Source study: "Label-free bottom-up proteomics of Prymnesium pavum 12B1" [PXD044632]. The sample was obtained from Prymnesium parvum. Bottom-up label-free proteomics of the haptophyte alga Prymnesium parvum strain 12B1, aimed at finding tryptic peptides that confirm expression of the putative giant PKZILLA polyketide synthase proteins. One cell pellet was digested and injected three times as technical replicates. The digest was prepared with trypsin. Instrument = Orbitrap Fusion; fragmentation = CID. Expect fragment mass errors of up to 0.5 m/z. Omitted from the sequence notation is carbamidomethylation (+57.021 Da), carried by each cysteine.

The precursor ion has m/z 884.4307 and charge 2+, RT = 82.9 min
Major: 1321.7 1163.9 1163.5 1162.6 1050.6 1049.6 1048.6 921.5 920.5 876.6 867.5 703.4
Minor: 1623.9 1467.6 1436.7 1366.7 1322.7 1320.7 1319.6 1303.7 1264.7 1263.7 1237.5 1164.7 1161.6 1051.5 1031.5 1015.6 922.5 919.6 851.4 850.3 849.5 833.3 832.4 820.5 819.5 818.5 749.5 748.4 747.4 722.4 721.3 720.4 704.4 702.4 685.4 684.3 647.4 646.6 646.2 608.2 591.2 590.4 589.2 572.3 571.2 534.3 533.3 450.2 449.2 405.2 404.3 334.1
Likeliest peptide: FGEDGTIETATLETGVK, probability 99%
Modifications: none
Elemental formula: C76H122N18O30
Mass error: -6.0 ppm
Explained intensity: 20%
Bonds covered: 10 of 16
Protein: Phosphoglycerate kinase (AB1Y20_015805, A0AB34K1V0)
Position in protein: 294-310
Taxon: Prymnesium parvum
Neutral mass: 1766.847 Da
Stretches of unproven order: F1-E3, G5-T6, T14-K17
Ions assigned: y10 at 1048.6, y9 at 919.6, y7 at 747.4, b7-H2O at 702.4, y11 at 1161.6, b4 at 449.2, y8 at 818.5, y4 at 404.3, y5 at 533.3, b6-H2O at 589.2, y6 at 646.2, b7 at 720.4, y10-NH3 at 1031.5, b3 at 334.1, y11-H2O++ at 572.3, y13 at 1319.6, b8 at 849.5